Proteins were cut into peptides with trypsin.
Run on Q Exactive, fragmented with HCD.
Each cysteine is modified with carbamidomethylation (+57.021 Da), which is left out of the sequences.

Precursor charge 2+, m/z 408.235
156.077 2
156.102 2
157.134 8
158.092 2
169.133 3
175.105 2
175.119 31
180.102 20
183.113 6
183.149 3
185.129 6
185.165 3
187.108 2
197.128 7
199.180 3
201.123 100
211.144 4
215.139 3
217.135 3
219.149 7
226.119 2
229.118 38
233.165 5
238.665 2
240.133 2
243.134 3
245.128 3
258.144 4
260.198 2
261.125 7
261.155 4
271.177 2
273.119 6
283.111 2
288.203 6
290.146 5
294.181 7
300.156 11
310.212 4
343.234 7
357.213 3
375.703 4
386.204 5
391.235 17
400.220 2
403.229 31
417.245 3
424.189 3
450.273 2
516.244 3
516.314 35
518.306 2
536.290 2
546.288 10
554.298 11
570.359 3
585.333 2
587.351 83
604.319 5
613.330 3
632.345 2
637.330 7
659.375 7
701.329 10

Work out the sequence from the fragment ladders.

The precursor is at m/z 408.235, its charge is 2+, and its neutral mass is 814.455 Da.

y-ion series, C-terminus onward, starting at 19.018 (water plus a proton):
y1 175.119: +156.101 = R
y2 290.146: +115.027 = D
y3 403.229: +113.083 = L/I
y4 516.314: +113.085 = L/I
y5 587.351: +71.037 = A
Last y ion to MH+: 228.11 = tentatively D + L/I, or E + V, or M + P, order unknown

b ions: N-terminus first, starting mass one proton (1.007):
b2 229.118: +228.111 = tentatively D + L/I, or E + V, or M + P, order unknown
b3 300.156: +71.038 = A

That gives [228.111 Da]ALLDR; these steps do not settle the rest. Any L could be I.

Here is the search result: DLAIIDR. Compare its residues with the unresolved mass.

Gap 228.111 -> DL (228.111)
Whole peptide: calculated 814.455 Da, measured 814.455.

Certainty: 99%
Peak labels: 201.12 (a2), 587.35 (y5), 229.12 (b2), 516.31 (y4), 175.12 (y1), 403.23 (y3), 300.16 (b3), 157.13 (internal LA-CO), 294.18 (y5^2), 273.12 (y2-NH3), 185.13 (internal LA), 290.15 (y2), 386.20 (y3-NH3), 158.09 (y1-NH3)